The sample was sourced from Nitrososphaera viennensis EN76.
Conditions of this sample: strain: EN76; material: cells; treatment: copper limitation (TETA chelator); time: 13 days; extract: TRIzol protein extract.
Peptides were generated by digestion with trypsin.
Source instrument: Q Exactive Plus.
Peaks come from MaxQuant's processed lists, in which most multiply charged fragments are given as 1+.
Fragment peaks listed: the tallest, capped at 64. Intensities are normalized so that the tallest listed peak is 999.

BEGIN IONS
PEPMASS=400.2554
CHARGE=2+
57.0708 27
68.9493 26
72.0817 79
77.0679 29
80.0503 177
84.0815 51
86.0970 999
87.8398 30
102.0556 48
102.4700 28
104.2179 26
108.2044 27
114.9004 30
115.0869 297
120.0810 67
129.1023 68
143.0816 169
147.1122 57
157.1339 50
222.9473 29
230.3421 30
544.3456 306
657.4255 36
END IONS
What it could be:
* AAIAGIGVK: 90%
Formula: C36H66N10O10 | Calculated mass: 798.4963 Da | Precursor mass error: -0.1 ppm | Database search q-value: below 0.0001 | Protein match: Iron-sulfur cluster carrier protein (NVIE_003770, A0A060HCV6) | Location: 62-70 | Measured neutral mass: 798.496 Da | Order not shown by the fragments: A4-V8
Labelled peaks: imm(V) = 72.08 | imm(K-NH3) = 84.08 | imm(L/I) = 86.10 | a2 = 115.09 | y1-H2O = 129.10 | b2 = 143.08 | y1 = 147.11 | y6 = 544.35 | y7 = 657.43